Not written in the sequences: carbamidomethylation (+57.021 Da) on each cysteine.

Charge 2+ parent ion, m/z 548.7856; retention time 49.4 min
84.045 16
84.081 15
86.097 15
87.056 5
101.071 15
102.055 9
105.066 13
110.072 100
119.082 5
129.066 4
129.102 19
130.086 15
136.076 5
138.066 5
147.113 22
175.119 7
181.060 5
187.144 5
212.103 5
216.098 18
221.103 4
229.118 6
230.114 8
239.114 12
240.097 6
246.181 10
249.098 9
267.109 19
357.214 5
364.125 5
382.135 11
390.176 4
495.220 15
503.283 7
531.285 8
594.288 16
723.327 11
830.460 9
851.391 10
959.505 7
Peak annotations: [(110.072, "immonium H"), (147.113, "y1"), (129.102, "y1-18"), (267.109, "b2"), (84.045, "immonium E-18"), (594.288, "b5"), (130.086, "y1-17"), (495.220, "b4"), (101.071, "immonium Q"), (86.097, "immonium L/I"), (84.081, "immonium K-17"), (239.114, "a2"), (723.327, "b6"), (382.135, "b3"), (246.181, "y2"), (851.391, "b7"), (102.055, "immonium E"), (830.460, "y7"), (249.098, "b2-18"), (959.505, "y8"), (503.283, "y4"), (229.118, "int. DI"), (357.214, "y3-17"), (364.125, "b3-18")]
Likeliest peptide: HEDIVEQVK
Match confidence: secure
Chemical formula: C47H77N13O17 | Calculated mass: 1095.5560 Da | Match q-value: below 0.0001 | Residues the ladder does not order: none

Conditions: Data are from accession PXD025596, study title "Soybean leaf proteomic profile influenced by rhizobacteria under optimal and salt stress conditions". Species: Glycine max. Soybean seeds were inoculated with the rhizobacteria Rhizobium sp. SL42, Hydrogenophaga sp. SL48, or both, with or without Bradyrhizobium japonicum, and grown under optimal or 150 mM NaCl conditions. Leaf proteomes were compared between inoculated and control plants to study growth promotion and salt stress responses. Digestion of the proteins employed trypsin. Acquisition instrument: Q Exactive HF.